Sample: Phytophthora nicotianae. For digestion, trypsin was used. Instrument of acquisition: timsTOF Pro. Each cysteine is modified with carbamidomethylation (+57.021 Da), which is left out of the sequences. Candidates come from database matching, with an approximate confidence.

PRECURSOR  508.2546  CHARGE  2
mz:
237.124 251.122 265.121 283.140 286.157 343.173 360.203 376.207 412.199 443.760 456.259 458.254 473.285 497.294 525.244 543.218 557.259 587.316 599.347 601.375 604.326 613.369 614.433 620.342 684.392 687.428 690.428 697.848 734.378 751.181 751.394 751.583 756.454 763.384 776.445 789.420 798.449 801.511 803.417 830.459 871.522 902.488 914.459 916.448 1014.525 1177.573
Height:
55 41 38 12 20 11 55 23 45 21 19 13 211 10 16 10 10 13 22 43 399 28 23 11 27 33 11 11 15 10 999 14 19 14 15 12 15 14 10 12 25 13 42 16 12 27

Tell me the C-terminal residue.
That is arginine (R).

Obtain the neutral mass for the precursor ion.
The value is 1014.495 Da, the product of (m/z − 1.00728) and 2.

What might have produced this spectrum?
1) TYFMLGGAR 99%

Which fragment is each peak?
237.124: a2
265.121: b2
343.173: y4-17
360.203: y4
376.207: y7^2+
456.259: y5-17
473.285: y5
543.218: b4
604.326: y6
734.378: y7-17
751.394: y7
914.459: y8

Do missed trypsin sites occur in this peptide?
It has none.